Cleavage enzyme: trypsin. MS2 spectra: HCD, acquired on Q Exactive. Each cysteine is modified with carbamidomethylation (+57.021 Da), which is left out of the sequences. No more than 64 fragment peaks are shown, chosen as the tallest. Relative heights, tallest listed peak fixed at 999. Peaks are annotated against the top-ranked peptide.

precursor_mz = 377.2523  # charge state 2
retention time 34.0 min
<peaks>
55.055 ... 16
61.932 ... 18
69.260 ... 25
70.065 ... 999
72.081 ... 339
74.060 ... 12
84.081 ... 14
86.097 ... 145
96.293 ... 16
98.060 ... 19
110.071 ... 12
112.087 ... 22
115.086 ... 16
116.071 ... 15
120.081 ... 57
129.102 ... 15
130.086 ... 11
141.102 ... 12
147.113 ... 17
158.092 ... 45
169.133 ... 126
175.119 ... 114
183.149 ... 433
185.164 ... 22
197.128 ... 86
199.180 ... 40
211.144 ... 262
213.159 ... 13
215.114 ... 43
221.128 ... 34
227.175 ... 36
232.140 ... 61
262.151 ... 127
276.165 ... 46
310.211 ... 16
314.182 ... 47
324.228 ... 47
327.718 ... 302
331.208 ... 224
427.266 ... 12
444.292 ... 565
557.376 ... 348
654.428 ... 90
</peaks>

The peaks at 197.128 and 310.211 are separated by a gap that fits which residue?
The step is 113.083; leucine or isoleucine (L/I) has residue mass 113.084 and matches it.

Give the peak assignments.
175.12 y1, 232.14 y2, 331.21 y3, 444.29 y4, 557.38 y5, 654.43 y6, 327.72 y6^2, 197.13 b2, 310.21 b3, 158.09 y1-NH3, 215.11 y2-NH3, 314.18 y3-NH3, 427.27 y4-NH3, 169.13 a2, 183.15 int PL-CO, 185.16 int IV-CO, 199.18 int LI-CO, 211.14 int PL, 213.16 int IV, 227.18 int LI, 324.23 int PLI, 70.07 P immonium, 72.08 V immonium, 86.10 L/I immonium, 112.09 R-NH3 immonium

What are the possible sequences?
#1 VPLIVGR	0.99